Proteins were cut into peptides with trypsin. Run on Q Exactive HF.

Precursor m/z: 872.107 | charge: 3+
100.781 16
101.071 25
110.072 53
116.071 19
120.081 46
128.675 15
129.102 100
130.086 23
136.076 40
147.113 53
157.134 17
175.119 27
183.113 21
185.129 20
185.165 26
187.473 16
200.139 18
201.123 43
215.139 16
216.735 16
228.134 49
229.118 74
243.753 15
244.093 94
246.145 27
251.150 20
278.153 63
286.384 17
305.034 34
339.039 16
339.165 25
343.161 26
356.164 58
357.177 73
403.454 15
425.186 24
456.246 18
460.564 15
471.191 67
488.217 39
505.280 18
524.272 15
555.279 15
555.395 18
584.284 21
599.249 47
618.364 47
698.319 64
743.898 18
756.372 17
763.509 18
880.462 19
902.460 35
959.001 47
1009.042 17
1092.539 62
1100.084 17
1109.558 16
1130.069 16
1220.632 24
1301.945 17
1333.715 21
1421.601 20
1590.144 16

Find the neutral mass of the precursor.
2613.299 Da, the result of (m/z minus 1.00728) times 3.

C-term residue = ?
Lysine [K].

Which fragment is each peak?
- imm Q, 101.07
- imm H, 110.07
- imm F, 120.08
- y1-H2O, 129.10
- y1-NH3, 130.09
- y1, 147.11
- y2, 278.15
- DQV internal, 343.16
- b3, 356.16
- LDQ internal, 357.18
- LDQV internal, 456.25
- b4, 471.19
- MLDQ internal, 488.22
- y4, 505.28
- b5, 599.25
- y5, 618.36
- b6, 698.32
- y7, 880.46
- y15^2+, 902.46
- y16^2+, 959.00
- y9, 1092.54
- y19^2+, 1130.07
- y10, 1220.63
- y11, 1333.72

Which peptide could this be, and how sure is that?
(pyro)-QMLDQVLDAFHIKPDFDLNIMK
Estimated confidence: 0.99